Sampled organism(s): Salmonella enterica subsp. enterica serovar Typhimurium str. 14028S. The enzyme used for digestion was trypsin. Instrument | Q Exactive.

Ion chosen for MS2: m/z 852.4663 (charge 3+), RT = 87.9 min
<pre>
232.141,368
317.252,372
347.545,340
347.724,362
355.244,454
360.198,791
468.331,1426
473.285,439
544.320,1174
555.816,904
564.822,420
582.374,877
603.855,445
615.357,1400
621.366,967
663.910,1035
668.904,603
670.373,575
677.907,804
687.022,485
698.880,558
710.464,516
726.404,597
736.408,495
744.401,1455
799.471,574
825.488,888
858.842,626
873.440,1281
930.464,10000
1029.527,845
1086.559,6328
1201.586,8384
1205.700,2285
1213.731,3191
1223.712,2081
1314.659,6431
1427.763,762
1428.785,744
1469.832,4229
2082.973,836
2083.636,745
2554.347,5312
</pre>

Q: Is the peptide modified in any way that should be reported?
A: No.

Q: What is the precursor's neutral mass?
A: Multiplying (m/z − 1.00728) by 3 gives a neutral mass of 2554.377 Da.

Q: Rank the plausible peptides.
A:
1. RVVINKDTTTIIDGVGEEAAIQGR - 0.99

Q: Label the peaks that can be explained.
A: 232.14 y2 | 355.24 b3 | 360.20 y3 | 468.33 b4 | 473.29 y4 | 544.32 y5 | 555.82 b10-H2O++ | 564.82 b10++ | 582.37 b5 | 615.36 y6 | 621.37 b11++ | 668.90 b12-H2O++ | 677.91 b12++ | 710.46 b6 | 726.40 b13-H2O++ | 744.40 y7 | 825.49 b7 | 873.44 y8 | 930.46 y9 | 1029.53 y10 | 1086.56 y11 | 1201.59 y12 | 1223.71 b11-H2O | 1314.66 y13 | 1427.76 y14 | 1469.83 b13

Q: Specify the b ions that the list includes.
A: b3, b4, b5, b6, b7, b10, b11, b12 and b13.

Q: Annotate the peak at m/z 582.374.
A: The ion observed at m/z 582.374 is b5. It represents the first 5 residues (RVVIN), charge 1+.

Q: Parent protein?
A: Chaperonin GroEL (groEL, P0A1D3, Salmonella typhimurium), residues 322 to 345 (shared; other genes: 3).